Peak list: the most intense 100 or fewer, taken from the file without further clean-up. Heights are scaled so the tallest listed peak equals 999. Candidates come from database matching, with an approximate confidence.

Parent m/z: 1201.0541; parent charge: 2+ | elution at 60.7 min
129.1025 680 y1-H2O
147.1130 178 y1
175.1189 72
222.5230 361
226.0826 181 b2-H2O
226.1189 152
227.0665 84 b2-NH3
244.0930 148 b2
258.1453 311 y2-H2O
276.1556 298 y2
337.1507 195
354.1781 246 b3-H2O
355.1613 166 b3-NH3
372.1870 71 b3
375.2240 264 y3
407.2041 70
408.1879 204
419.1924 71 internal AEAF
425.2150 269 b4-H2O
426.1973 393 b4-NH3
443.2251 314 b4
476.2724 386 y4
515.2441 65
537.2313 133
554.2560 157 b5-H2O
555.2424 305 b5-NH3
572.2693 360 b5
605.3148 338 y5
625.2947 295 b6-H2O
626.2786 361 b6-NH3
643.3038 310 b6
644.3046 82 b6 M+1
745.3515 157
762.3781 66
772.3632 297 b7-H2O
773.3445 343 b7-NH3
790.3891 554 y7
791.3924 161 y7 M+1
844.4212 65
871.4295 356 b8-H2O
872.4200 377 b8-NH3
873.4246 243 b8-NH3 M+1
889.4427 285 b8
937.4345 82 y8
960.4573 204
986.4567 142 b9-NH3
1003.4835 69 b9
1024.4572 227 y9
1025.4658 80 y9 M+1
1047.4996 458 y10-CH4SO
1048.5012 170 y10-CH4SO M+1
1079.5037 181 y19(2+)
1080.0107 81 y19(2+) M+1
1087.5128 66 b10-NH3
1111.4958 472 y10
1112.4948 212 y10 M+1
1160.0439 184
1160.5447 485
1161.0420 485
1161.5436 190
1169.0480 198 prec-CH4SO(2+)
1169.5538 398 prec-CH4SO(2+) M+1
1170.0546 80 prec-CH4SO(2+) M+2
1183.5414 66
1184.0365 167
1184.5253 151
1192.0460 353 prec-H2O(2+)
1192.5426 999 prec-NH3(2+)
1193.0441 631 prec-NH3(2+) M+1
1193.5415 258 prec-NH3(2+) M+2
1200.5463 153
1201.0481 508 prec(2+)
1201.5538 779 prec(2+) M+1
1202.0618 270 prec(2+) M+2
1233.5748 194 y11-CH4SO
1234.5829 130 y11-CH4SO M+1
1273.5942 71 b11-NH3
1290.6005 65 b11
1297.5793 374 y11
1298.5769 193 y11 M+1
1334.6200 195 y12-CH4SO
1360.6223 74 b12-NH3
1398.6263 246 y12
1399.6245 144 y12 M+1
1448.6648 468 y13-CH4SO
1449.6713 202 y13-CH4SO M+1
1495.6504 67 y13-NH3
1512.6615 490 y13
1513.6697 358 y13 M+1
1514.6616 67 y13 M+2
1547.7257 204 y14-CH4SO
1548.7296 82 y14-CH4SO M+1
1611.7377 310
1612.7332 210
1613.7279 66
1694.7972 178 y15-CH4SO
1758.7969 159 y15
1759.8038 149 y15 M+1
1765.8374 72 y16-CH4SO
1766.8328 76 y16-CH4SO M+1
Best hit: QDKAEAFVNTWSSM(ox)GQETVEK (firm)
Modified residues: oxidation on M14 | Molecular formula: C102H157N27O38S | Calculated monoisotopic mass: 2400.0904 Da | Error: +1.4 ppm | Intensity explained: 83% | Bond coverage: 17 of 20 | Protein match: COMM domain-containing protein 10 (COMMD10, Q9Y6G5) | Taxon: Homo sapiens

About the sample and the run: This one is from Homo sapiens. Conditions of this sample: material: bladder tissue; method: LC-MS/MS, Q Exactive HF. The proteins were cleaved with trypsin. Peptides were fragmented with HCD.